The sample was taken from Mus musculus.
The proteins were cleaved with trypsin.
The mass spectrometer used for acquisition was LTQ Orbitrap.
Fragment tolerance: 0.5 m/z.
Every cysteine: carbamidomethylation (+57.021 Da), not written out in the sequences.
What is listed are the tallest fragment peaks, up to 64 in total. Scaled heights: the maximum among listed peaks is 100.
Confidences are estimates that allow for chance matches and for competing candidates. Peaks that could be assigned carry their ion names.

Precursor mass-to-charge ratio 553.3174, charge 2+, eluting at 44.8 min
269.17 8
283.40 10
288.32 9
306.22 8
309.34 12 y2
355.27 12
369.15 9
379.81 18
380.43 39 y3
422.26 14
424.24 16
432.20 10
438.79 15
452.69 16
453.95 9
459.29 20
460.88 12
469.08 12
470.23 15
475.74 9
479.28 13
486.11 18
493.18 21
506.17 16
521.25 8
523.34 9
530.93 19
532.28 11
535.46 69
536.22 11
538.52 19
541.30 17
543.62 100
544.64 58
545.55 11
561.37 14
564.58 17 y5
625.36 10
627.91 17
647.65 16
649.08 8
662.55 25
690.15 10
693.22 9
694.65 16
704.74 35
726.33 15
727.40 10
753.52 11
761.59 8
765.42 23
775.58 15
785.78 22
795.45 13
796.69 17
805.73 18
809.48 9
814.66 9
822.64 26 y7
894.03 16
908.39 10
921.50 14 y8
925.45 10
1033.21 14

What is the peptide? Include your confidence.
ALVEEALAQR[+6.0201]
Confidence in the match: near certain

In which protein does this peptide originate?
MYG1 exonuclease (Myg1, Q9JK81), residues 243 to 252.

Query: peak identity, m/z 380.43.
The peak at m/z 380.43 belongs to y3, i.e. the last 3 residues (AQR), charge 1+.